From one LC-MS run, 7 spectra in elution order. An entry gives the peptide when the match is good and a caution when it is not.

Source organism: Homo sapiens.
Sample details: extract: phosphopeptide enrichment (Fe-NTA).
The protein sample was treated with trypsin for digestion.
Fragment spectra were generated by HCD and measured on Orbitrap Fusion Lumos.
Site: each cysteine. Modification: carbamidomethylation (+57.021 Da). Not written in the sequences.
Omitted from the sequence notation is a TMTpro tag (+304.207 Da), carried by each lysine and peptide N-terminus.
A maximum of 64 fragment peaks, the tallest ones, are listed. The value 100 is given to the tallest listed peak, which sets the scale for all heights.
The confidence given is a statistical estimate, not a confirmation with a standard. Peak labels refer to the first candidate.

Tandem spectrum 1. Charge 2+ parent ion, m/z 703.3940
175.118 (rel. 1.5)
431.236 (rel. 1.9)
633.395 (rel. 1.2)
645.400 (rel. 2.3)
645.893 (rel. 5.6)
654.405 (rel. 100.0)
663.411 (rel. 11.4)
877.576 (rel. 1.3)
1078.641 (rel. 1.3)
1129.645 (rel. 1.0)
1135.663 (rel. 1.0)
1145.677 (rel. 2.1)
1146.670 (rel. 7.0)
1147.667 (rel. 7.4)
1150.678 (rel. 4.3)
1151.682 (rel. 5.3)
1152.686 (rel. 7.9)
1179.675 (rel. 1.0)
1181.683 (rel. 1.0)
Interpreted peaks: 175.118 (y1 +R), 431.236 (y4 +ANA), 877.576 (b3-H3PO4), 654.405 (precursor-H3PO4++)
Match: KAS(+79.97)ANAR [90%]
Precursor mass error: -0.1 ppm; Intensity explained: 64%; Backbone bonds with an ion: 2 of 6; Protein match: SWI/SNF complex subunit SMARCC1 (SMARCC1, Q92922); Position in protein: 317-323; Taxon: Homo sapiens; Residues whose order the peaks leave open: K1-S3, A4-A6

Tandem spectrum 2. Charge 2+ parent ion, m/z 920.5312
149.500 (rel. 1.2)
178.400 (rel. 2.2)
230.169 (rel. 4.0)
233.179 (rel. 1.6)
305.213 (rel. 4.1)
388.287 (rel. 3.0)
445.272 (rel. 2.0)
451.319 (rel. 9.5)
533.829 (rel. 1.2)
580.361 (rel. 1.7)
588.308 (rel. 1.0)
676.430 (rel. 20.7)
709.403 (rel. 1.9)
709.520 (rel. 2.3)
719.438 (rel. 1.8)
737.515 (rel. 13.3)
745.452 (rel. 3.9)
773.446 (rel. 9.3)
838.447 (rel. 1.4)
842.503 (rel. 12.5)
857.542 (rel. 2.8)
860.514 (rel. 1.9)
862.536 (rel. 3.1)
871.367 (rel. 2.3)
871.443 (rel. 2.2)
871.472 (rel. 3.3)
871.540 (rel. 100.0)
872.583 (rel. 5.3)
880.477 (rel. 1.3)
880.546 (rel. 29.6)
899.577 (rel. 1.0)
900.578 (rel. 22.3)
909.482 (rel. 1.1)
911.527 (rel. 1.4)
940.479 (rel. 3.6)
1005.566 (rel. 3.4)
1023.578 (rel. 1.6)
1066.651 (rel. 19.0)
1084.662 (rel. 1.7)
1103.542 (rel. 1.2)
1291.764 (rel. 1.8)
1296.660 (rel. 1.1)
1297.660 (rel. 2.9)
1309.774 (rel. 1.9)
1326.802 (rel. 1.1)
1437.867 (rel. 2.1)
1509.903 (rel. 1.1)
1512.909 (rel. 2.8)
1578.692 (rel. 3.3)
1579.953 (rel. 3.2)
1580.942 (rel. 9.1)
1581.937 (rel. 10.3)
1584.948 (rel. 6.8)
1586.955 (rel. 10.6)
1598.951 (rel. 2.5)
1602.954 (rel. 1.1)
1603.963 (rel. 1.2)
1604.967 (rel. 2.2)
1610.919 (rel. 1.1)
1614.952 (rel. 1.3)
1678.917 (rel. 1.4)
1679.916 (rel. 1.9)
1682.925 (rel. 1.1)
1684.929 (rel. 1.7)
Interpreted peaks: 451.319 (y1 +K), 676.430 (y3 +PQ), 940.479 (y5 +PS(+79.97)), 1103.542 (y6 +Y), 737.515 (b1 +K), 900.578 (b2 +Y), 745.452 (y4-H3PO4), 842.503 (y5-H3PO4), 1005.566 (y6-H3PO4), 1066.651 (b4-H3PO4), 533.829 (b4-H3PO4++), 1291.764 (b6-H3PO4), 709.520 (a1), 872.583 (a2), 871.540 (precursor-H3PO4++), 911.527 (precursor-H2O++), 305.213 (whole tag)
Match: KYPS(+79.97)PQK [99%]
Precursor mass error: +0.1 ppm; Intensity explained: 59%; Backbone bonds with an ion: 4 of 6; Protein match: RNA-binding protein 27 (RBM27, Q9P2N5); Position in protein: 117-123; Taxon: Homo sapiens; Residues whose order the peaks leave open: P3-S4, P5-Q6

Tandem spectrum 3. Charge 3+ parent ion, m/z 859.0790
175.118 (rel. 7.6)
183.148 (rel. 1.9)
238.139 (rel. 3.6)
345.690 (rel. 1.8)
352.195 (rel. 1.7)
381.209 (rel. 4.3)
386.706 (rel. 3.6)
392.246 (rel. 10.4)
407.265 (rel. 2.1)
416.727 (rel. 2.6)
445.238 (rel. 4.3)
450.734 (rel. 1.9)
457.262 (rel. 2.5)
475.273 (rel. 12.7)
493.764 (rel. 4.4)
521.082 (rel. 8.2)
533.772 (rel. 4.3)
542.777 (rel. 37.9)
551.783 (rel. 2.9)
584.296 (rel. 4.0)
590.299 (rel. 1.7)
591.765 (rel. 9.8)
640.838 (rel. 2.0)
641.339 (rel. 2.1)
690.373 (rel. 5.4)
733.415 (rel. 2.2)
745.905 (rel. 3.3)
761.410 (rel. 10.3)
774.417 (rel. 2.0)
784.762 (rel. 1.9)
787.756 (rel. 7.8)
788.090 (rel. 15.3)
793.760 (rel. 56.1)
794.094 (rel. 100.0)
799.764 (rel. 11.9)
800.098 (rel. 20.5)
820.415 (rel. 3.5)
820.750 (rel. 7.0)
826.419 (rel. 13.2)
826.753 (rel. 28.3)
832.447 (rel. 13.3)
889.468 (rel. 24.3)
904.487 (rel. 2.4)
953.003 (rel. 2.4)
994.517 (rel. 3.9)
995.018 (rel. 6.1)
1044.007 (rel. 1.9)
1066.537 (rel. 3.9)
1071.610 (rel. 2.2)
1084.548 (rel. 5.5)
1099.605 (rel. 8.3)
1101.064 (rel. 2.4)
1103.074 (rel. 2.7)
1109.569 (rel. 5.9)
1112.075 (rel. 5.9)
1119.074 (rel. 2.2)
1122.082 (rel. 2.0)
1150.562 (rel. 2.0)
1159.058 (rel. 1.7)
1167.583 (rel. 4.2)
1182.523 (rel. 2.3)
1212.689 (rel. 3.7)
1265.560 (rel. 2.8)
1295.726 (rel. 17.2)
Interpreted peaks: 175.118 (y1 +R), 475.273 (y4 +GSR), 238.139 (y4++), 590.299 (y5 +D), 352.195 (y6++ +L), 1182.523 (y10), 591.765 (y10++), 392.246 (b1 +S), 690.373 (b5), 761.410 (b6 +A), 832.447 (b7 +A), 889.468 (b8 +G), 1099.605 (b10 +PL), 1212.689 (b11 +L), 457.262 (y4-H2O), 386.706 (y7-H3PO4++), 450.734 (y8-H3PO4++), 1084.548 (y10-H3PO4), 542.777 (y10-H3PO4++), 1265.560 (y11-H3PO4), 1295.726 (b12-H3PO4), 733.415 (a6), 1071.610 (a10), 826.419 (precursor-H3PO4+++), 826.753 (precursor-H3PO4+++ 13C)
Match: SPSGGAAGPLLT(+79.97)PSQS(+79.97)LDGSRR [95%]; else SPSGGAAGPLLT(+79.97)PS(+79.97)QSLDGSRR [5%]
Precursor mass error: -0.5 ppm; Intensity explained: 42%; Backbone bonds with an ion: 12 of 21; Protein match: BTB/POZ domain-containing protein KCTD12 (KCTD12, Q96CX2); Position in protein: 185-206; Taxon: Homo sapiens; Residues whose order the peaks leave open: P2-G5, P9-L10, P13-S16, G19-R21

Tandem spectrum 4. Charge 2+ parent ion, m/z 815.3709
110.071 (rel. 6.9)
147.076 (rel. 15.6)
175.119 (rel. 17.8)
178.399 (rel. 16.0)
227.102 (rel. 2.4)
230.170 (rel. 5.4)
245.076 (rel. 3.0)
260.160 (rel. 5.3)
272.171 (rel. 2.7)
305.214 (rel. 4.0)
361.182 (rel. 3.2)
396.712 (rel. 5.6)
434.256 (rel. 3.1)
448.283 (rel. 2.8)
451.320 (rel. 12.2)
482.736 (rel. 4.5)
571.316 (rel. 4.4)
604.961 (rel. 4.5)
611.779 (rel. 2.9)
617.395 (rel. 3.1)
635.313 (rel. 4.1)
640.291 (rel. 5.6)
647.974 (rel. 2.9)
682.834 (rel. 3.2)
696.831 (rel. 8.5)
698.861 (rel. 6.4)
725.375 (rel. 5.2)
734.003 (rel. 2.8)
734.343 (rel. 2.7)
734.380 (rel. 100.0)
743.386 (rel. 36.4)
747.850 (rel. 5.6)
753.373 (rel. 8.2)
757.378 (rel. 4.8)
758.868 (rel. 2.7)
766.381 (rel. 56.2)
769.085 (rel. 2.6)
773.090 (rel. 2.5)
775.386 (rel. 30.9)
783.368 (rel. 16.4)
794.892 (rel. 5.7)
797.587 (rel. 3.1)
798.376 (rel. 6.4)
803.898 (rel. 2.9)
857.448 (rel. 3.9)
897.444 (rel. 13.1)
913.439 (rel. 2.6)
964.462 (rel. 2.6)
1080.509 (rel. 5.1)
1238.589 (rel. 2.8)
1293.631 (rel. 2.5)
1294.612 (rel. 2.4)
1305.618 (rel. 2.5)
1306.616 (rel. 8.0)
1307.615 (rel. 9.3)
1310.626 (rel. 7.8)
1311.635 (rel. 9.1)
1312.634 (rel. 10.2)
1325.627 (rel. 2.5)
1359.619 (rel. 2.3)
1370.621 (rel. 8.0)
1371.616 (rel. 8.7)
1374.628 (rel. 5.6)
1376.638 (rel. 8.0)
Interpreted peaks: 175.119 (y1 +R), 361.182 (y3 +AD), 734.380 (y6 +PYL), 897.444 (y7 +Y), 1080.509 (y9-H3PO4), 635.313 (b3-H3PO4), 798.376 (b4-H3PO4), 766.381 (precursor-H3PO4++), 783.368 (precursor-CH4SO++), 305.214 (whole tag)
Match: M(+15.99)NS(+79.97)YPYLADR [98%]
Precursor mass error: +2.6 ppm; Intensity explained: 40%; Backbone bonds with an ion: 4 of 9; Protein match: RNA-binding protein 7 (RBM7, Q9Y580); Position in protein: 202-211; Taxon: Homo sapiens; Residues whose order the peaks leave open: M1-S3, P5-L7, A8-D9

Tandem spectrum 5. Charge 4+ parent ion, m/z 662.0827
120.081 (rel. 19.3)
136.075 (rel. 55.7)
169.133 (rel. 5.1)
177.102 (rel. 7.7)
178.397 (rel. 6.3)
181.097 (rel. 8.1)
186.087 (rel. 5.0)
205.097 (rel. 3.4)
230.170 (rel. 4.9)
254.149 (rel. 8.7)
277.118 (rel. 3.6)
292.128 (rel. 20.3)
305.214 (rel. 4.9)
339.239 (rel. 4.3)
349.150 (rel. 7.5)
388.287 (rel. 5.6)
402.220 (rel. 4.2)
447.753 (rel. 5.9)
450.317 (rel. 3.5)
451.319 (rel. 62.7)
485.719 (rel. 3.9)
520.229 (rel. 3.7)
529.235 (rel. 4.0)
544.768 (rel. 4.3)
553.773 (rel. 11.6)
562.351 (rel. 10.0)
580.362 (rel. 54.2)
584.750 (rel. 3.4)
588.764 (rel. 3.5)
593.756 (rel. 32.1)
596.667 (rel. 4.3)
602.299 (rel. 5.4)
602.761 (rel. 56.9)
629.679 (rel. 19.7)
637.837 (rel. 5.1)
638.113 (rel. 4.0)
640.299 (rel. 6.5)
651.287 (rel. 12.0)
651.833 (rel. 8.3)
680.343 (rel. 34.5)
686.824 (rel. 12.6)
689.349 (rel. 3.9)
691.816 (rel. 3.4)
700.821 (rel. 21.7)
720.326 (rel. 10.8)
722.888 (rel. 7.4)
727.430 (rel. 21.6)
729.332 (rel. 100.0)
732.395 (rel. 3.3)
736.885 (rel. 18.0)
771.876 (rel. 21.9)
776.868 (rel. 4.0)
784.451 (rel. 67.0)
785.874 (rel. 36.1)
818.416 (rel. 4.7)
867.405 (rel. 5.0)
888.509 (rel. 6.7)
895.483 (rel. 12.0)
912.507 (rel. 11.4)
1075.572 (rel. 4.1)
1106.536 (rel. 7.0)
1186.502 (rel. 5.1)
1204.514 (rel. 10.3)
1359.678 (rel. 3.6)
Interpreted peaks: 451.319 (y1 +K), 580.362 (y2 +E), 727.430 (y3 +F), 784.451 (y4 +G), 912.507 (y5 +Q), 1075.572 (y6 +Y), 1204.514 (b8), 602.761 (b8++), 651.287 (b9++ +P), 700.821 (b10++ +V), 729.332 (b11++ +G), 785.874 (b12++ +I), 867.405 (b13++ +Y), 562.351 (y2-H2O), 895.483 (y5-NH3), 447.753 (y5-H2O++), 732.395 (b4-H3PO4), 402.220 (b5-H3PO4++), 485.719 (b6-H2O++), 529.235 (b7-H2O++), 1106.536 (b8-H3PO4), 1186.502 (b8-H2O), 553.773 (b8-H3PO4++), 593.756 (b8-H2O++), 602.299 (b9-H3PO4++), 651.833 (b10-H3PO4++), 691.816 (b10-H2O++), 1359.678 (b11-H3PO4), 680.343 (b11-H3PO4++), 720.326 (b11-H2O++), 736.885 (b12-H3PO4++), 776.868 (b12-H2O++), 818.416 (b13-H3PO4++), 177.102 (GF-CO internal), 186.087 (QG internal), 205.097 (GF internal), 254.149 (PVG internal), 277.118 (FE internal), 292.128 (YQ internal), 349.150 (YQG internal), 120.081 (imm. F), 136.075 (imm. Y), 305.214 (whole tag)
Match: RSDS(+79.97)ASSEPVGIYQGFEK [65%]; else RS(+79.97)DSASSEPVGIYQGFEK [15%]; else RSDSAS(+79.97)SEPVGIYQGFEK [10%]
Protein match: Protein kinase C delta type (PRKCD, Q05655); Position in protein: 301-318; Taxon: Homo sapiens

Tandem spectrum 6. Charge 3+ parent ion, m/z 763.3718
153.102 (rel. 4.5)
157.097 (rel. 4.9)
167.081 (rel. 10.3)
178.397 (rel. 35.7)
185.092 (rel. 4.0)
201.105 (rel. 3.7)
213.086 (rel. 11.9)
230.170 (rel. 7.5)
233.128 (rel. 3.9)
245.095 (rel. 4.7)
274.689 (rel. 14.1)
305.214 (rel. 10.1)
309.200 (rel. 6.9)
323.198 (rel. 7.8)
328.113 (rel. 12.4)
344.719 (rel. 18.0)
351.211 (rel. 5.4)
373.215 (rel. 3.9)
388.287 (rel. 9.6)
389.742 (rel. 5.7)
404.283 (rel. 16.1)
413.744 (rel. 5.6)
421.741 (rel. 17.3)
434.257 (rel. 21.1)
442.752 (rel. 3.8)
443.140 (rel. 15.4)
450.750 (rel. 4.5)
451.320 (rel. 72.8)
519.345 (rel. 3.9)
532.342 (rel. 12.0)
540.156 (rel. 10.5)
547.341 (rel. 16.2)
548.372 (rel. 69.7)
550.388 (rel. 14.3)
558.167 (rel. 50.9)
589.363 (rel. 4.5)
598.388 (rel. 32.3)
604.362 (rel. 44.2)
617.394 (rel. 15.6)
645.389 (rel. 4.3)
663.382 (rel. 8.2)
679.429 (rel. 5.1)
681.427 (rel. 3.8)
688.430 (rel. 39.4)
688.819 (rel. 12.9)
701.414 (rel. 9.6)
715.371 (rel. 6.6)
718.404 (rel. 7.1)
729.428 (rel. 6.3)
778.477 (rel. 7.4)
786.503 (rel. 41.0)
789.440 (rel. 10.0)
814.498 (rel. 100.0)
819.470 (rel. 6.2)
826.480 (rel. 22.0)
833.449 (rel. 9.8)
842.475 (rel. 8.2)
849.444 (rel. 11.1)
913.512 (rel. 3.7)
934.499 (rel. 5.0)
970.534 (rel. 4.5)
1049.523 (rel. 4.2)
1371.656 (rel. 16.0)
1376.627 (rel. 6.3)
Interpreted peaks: 451.320 (y1 +K), 548.372 (y2 +P), 274.689 (y2++), 715.371 (y3 +S(+79.97)), 434.257 (b1 +E), 547.341 (b2 +L), 604.362 (b3 +G), 701.414 (b4 +P), 814.498 (b5 +L), 1371.656 (b10), 617.394 (y3-H3PO4), 309.200 (y3-H3PO4++), 688.430 (y4-H3PO4), 344.719 (y4-H3PO4++), 819.470 (y5-H3PO4), 934.499 (y6-H3PO4), 1049.523 (y7-H3PO4), 1376.627 (y10-H3PO4), 688.819 (y10-H3PO4++), 519.345 (a2), 786.503 (a5), 185.092 (PD-CO internal), 213.086 (PD internal), 328.113 (PDD internal), 443.140 (PDDD internal), 558.167 (PDDDD internal), 305.214 (whole tag)
Match: ELGPLPDDDDMAS(+79.97)PK [99%]
Precursor mass error: -0.2 ppm; Intensity explained: 65%; Backbone bonds with an ion: 9 of 14; Protein match: Protein polybromo-1 (PBRM1, Q86U86); Position in protein: 624-638; Taxon: Homo sapiens; Residues whose order the peaks leave open: P6-D10, M11-A12

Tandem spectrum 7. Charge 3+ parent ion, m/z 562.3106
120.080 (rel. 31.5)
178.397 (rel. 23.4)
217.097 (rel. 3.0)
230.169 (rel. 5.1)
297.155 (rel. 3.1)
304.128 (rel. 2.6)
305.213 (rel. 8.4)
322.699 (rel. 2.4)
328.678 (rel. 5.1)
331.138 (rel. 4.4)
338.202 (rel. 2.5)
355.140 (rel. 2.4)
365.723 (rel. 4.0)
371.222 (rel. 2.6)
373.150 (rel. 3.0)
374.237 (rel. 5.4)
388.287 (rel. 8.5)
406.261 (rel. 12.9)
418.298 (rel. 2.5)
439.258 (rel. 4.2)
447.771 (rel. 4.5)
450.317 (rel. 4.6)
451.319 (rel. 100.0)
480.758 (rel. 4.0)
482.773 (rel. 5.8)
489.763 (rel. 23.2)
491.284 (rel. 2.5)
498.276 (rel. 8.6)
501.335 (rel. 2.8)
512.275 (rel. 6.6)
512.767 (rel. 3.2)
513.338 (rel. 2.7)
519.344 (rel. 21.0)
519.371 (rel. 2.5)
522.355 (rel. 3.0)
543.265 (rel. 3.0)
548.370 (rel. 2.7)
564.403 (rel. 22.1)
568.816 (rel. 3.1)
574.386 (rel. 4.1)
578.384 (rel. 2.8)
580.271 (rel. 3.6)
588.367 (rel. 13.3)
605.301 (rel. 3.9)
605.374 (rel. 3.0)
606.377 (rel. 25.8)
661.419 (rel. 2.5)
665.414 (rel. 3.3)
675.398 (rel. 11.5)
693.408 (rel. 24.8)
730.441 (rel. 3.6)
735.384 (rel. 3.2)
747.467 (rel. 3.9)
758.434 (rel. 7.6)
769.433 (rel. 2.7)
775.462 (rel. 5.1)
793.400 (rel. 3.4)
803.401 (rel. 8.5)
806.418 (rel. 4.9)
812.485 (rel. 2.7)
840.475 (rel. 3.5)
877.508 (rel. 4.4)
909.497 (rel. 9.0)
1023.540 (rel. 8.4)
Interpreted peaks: 451.319 (y1 +K), 564.403 (y2 +L), 406.261 (b1 +T), 519.344 (b2 +L), 606.377 (b3 +S), 693.408 (b4 +S), 840.475 (b5 +F), 661.419 (y3-NH3), 747.467 (y4-H3PO4), 374.237 (y4-H3PO4++), 447.771 (y5-H3PO4++), 491.284 (y6-H3PO4++), 501.335 (b2-H2O), 588.367 (b3-H2O), 675.398 (b4-H2O), 909.497 (b6-H3PO4), 1023.540 (b7-H3PO4), 578.384 (a3), 665.414 (a4), 812.485 (a5), 120.080 (imm. F), 305.213 (whole tag)
Match: TLSSFS(+79.97)NLK [99%]
Precursor mass error: +0.3 ppm; Intensity explained: 61%; Backbone bonds with an ion: 7 of 8; Protein match: Zinc finger protein 296 (ZNF296, Q8WUU4); Position in protein: 239-247; Taxon: Homo sapiens; Residues whose order the peaks leave open: S6-N7